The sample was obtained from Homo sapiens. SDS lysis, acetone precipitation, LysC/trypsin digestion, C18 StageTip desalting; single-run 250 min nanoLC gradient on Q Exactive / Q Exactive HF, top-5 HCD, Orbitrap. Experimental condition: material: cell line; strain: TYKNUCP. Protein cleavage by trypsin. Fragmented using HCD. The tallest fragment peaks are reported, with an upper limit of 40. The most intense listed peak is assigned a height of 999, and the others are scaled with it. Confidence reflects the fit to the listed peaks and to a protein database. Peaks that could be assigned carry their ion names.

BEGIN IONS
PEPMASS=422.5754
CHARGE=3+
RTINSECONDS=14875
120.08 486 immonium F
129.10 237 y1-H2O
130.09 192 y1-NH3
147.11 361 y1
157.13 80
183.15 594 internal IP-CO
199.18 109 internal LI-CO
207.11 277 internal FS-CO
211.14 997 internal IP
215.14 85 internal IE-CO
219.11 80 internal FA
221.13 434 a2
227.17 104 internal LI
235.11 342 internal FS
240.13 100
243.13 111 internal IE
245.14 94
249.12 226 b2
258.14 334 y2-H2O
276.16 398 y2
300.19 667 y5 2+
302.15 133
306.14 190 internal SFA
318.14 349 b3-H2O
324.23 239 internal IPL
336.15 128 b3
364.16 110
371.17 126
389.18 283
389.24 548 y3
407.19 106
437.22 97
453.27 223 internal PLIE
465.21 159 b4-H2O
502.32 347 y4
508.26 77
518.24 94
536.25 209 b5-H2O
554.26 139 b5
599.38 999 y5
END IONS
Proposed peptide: TFSFAIPLIEK, firm
Bond coverage: 8 of 10
From protein: Nucleolar RNA helicase 2 (DDX21, Q9NR30)
Protein positions: 237-247
Measured neutral mass: 1264.704 Da
Order not fixed by the main ion series: T1-F2, F4-A5